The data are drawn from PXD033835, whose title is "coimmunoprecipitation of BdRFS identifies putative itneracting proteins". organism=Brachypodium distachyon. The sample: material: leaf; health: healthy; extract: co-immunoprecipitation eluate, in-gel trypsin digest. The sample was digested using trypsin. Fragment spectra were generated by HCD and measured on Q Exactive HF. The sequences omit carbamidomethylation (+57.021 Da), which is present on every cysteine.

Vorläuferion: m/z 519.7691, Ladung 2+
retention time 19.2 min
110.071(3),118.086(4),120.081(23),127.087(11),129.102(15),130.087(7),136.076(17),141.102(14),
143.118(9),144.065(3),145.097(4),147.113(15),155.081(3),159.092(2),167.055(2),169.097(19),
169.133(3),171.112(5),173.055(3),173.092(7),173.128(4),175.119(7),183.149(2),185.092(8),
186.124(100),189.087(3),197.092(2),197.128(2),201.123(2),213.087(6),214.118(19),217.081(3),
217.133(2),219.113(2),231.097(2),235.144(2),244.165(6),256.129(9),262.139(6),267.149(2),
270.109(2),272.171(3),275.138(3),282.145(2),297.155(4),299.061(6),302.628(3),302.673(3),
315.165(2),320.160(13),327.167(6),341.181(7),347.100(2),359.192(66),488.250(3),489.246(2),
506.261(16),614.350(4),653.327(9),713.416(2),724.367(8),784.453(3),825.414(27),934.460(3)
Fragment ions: 120.081 (imm(F)) | 129.102 (y1-H2O) | 130.087 (y1-NH3) | 145.097 (internal TA-CO) | 147.113 (y1) | 155.081 (internal TA-H2O) | 173.092 (internal TA) | 173.128 (internal VT-CO) | 185.092 (internal PD-CO) | 186.124 (a2) | 197.092 (b2-NH3) | 201.123 (internal VT) | 213.087 (internal PD) | 214.118 (b2) | 219.113 (internal AF) | 262.139 (y2) | 297.155 (b3-H2O) | 315.165 (b3) | 320.160 (internal TAF) | 327.167 (y5^2) | 341.181 (y3-H2O) | 359.192 (y3) | 488.250 (y4-H2O) | 506.261 (y4) | 653.327 (y5) | 724.367 (y6) | 825.414 (y7)
Possible identities:
#1 NVTAFFPDK [near certain]
Molecular formula: C49H71N11O14 | Mass error: +5.2 ppm | Matched intensity: 69% | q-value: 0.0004 | Protein: PsbP C-terminal domain-containing protein (LOC100840022, I1I8I7) | Observed mass: 1037.524 Da